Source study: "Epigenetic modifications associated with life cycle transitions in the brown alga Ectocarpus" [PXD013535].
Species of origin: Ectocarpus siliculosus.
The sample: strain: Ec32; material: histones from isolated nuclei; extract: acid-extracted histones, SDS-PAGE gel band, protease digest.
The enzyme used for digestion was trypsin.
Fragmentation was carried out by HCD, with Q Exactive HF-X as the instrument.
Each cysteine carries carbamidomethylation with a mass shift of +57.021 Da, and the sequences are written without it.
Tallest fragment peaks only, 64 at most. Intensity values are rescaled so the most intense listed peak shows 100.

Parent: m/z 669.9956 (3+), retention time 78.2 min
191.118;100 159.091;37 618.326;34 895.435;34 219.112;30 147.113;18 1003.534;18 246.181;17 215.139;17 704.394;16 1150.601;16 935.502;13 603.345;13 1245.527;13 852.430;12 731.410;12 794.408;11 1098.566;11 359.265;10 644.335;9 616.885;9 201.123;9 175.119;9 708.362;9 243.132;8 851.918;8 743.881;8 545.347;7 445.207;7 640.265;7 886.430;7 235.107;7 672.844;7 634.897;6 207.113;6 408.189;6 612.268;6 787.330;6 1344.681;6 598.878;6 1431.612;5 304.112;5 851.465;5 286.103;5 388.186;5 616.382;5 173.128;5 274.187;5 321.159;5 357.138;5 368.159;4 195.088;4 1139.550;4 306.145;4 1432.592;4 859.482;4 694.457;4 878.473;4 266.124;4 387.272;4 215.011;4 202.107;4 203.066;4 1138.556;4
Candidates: {"AFSDTAAGHFGSGWAWLVK": 0.99}
Modified residues: none | Molecular formula: C95H130N24O25 | Calculated mass: 2006.9639 Da | Error: +0.5 ppm | Share of listed intensity explained: 58% | Backbone bonds with an ion: 15 of 18 | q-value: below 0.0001 | Protein: Superoxide dismutase (Fe/Mn, D8LI17) | Observed mass: 2006.965 Da | Order not fixed by the main ion series: A1-F2, G11-S12, G13-W14
Peak annotations: 147.113 y1, 159.091 immonium W, 191.118 a2, 195.088 int. GH, 203.066 int. SD, 207.113 int. FS-28, 219.112 b2, 235.107 int. FS, 246.181 y2, 266.124 int. AGH, 286.103 int. SDT-18, 304.112 int. SDT, 306.145 b3, 359.265 y3, 545.347 y4, 616.382 y5, 644.335 y11^2, 672.844 y12^2, 708.362 y13^2, 743.881 y14^2, 794.408 y15^2, 851.918 y16^2, 859.482 y7, 886.430 y17-18^2, 895.435 y17^2, 1003.534 y9, 1150.601 y10, 1344.681 y12
Another precursor seems to contribute: EVLKDVLAGDDFTSELVR (3+), giving 175.119 y1, 274.187 y2, 387.272 y3, 603.345 y5, 704.394 y6, 851.465 y7